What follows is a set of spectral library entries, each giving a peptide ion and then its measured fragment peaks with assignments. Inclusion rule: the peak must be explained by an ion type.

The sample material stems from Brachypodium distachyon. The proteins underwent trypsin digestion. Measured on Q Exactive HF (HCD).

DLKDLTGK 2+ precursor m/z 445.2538
Mz 129.102; rel 999; label y1-H2O
Mz 130.086; rel 172; label y1-NH3
Mz 147.113; rel 207; label y1
Mz 186.124; rel 65; label y2-H2O
Mz 187.107; rel 20; label y2-NH3
Mz 201.123; rel 879; label a2
Mz 204.134; rel 214; label y2
Mz 215.140; rel 32; label internal-LT
Mz 229.118; rel 87; label b2
Mz 242.187; rel 37; label internal-LK
Mz 305.182; rel 119; label y3
Mz 322.684; rel 36; label y6-NH3²⁺
Mz 330.167; rel 26; label internal-DLT
Mz 331.198; rel 52; label y6²⁺
Mz 357.213; rel 43; label b3
Mz 387.186; rel 25; label internal-DLTG
Mz 387.740; rel 112; label y7²⁺
Mz 418.266; rel 125; label y4
Mz 458.263; rel 21; label internal-KDLT
Mz 472.240; rel 47; label b4
Mz 515.281; rel 38; label y5-H2O
Mz 533.293; rel 341; label y5
Mz 585.323; rel 29; label b5
Mz 643.374; rel 37; label y6-H2O
Mz 661.388; rel 338; label y6
Reliability: confident

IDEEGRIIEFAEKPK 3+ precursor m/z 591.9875
Mz 120.081; rel 999; label immonium F
Mz 129.102; rel 774; label y1-H2O
Mz 130.086; rel 83; label y1-NH3
Mz 147.113; rel 145; label y1
Mz 201.123; rel 317; label a2
Mz 226.155; rel 204; label y2-H2O
Mz 229.118; rel 366; label b2
Mz 244.165; rel 653; label y2
Mz 330.166; rel 819; label a3
Mz 372.259; rel 113; label y3
Mz 572.340; rel 117; label y5
Mz 644.375; rel 84; label y11²⁺
Mz 719.408; rel 105; label y6
Mz 773.423; rel 197; label y13²⁺
Mz 813.412; rel 86; label b7
Mz 830.927; rel 289; label y14²⁺
Mz 848.446; rel 94; label y7
Reliability: confident

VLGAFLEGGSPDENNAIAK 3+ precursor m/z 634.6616
Mz 120.081; rel 623; label immonium F
Mz 129.102; rel 981; label y1-H2O
Mz 130.086; rel 326; label y1-NH3
Mz 147.113; rel 605; label y1
Mz 185.165; rel 999; label a2
Mz 201.123; rel 165; label y2-NH3
Mz 213.160; rel 533; label b2
Mz 218.150; rel 397; label y2
Mz 242.150; rel 159; label internal-LGA
Mz 270.181; rel 118; label b3
Mz 276.134; rel 296; label internal-GAF
Mz 331.234; rel 143; label y3
Mz 341.220; rel 149; label b4
Mz 389.222; rel 198; label internal-LGAF
Mz 402.271; rel 139; label y4
Mz 486.243; rel 793; label y9²⁺
Mz 488.286; rel 171; label b5
Mz 630.357; rel 148; label y6
Mz 759.397; rel 263; label y7
Mz 874.428; rel 421; label y8
Mz 971.483; rel 582; label y9
Reliability: confident

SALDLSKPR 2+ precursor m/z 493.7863
Mz 129.113; rel 200; label immonium R
Mz 131.081; rel 468; label a2
Mz 141.066; rel 151; label b2-H2O
Mz 158.092; rel 154; label y1-NH3
Mz 159.076; rel 613; label b2
Mz 175.119; rel 999; label y1
Mz 272.169; rel 188; label y2
Mz 487.298; rel 313; label y4
Mz 600.382; rel 366; label y5
Mz 828.492; rel 217; label y7
Reliability: confident